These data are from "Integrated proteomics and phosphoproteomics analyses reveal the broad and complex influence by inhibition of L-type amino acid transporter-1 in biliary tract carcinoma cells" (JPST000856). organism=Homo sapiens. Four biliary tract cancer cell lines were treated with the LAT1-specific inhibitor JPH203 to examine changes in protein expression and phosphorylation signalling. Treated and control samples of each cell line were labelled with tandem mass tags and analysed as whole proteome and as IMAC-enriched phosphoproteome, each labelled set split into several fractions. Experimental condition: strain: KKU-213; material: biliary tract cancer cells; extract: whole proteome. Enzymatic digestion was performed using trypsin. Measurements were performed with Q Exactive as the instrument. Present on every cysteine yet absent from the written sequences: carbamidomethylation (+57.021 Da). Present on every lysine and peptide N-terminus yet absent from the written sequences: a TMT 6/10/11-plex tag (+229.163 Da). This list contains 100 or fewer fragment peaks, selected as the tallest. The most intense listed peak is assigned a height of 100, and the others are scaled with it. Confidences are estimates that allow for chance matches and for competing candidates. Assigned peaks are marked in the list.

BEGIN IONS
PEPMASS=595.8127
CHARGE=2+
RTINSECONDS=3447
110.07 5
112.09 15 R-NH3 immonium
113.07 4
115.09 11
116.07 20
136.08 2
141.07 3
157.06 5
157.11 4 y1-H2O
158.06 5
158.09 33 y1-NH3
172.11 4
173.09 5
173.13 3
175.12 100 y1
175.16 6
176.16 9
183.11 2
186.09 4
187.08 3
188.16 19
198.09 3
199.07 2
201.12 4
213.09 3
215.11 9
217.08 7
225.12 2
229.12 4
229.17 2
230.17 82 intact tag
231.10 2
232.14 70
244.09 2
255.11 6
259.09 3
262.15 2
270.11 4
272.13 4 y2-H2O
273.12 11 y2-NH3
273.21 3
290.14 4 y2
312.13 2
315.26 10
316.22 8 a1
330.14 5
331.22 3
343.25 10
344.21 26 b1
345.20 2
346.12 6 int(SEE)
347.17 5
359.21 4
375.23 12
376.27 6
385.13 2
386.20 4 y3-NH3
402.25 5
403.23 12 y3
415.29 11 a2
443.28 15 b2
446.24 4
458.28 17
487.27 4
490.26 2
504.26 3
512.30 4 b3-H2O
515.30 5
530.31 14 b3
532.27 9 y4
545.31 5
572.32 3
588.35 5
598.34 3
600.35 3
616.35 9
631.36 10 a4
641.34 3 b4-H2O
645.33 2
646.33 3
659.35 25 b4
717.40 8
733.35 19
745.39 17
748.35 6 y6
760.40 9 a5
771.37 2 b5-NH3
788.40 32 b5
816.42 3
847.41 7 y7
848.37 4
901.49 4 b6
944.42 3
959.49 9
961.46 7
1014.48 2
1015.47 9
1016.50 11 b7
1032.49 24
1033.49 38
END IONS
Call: NVSEELDR (confidence 99%)
Calculated monoisotopic mass: 1189.6142 Da
From protein: Splicing factor 3B subunit 3 (SF3B3, Q15393)
Location: 1192-1199
Order not fixed by the main ion series: none